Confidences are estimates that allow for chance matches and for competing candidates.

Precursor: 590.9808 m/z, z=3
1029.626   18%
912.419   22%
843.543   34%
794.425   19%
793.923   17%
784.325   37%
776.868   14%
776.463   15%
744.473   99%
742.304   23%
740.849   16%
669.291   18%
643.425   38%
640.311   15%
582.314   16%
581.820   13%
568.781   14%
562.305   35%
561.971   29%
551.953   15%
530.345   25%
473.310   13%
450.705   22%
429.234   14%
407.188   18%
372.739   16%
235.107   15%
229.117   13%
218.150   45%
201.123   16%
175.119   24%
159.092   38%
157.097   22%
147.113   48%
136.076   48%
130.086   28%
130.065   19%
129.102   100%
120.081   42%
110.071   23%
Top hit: SPEQHYWVTLNRLK - 0.99
Modified residues: none | Chemical formula: C81H123N23O22 | Theoretical neutral mass: 1769.9213 Da | Error: -0.4 ppm | Matched intensity: 62% | Cleavages seen: 8 of 13 | Measured neutral mass: 1769.921 Da | Stretches of unproven order: E3-Y6, N11-L13
Marked peaks: 147.113 -> y1+ | 530.345 -> y4+ | 643.425 -> y5+ | 744.473 -> y6+ | 372.739 -> y6++ | 843.543 -> y7+ | 1029.626 -> y8+ | 793.923 -> y12++ | 561.971 -> y13+++ | 742.304 -> b6+ | 129.102 -> y1-H2O+ | 130.086 -> y1-NH3+ | 157.097 -> a2+ | 201.123 -> int VT | 110.071 -> immonium H | 136.076 -> immonium Y | 159.092 -> immonium W | 562.305 -> y13+++ isotope | 794.425 -> y12++ isotope

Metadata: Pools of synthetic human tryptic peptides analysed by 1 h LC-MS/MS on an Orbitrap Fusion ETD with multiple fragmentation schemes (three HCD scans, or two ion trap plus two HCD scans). Sample conditions: run type: standard. The data were collected using HCD fragmentation. Sample: chemically synthesised peptides.